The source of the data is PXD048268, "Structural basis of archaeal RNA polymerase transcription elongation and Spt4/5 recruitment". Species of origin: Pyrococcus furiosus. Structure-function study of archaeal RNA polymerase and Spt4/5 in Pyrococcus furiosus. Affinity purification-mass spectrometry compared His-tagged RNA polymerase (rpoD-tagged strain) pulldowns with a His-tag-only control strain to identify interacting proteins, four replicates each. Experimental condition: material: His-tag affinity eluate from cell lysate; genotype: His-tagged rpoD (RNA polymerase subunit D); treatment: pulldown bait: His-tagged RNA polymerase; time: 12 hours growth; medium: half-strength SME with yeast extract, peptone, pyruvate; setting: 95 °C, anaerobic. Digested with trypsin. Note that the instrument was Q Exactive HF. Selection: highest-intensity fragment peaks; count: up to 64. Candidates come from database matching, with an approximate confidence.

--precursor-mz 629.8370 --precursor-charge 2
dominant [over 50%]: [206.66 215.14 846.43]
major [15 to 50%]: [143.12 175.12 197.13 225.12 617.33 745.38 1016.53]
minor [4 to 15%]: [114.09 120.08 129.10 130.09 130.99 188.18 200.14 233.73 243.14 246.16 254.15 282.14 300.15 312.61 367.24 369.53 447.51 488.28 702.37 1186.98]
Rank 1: ELGITQEELAR, probability 0.99
Modified residues: none | Calculated mass: 1257.6565 Da | Precursor error: +2.4 ppm | Explained intensity: 59% | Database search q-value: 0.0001 | Protein match: Inosine-5'-monophosphate dehydrogenase related protein I (PF1794, Q8U026) | Position in protein: 19-29 | Species: Pyrococcus furiosus | Observed mass: 1257.659 Da
Annotated peaks:
175.12,y1
215.14,a2
225.12,b2-H2O
243.14,b2
246.16,y2
282.14,b3-H2O
300.15,b3
488.28,y4
617.33,y5
745.38,y6
846.43,y7
1016.53,y9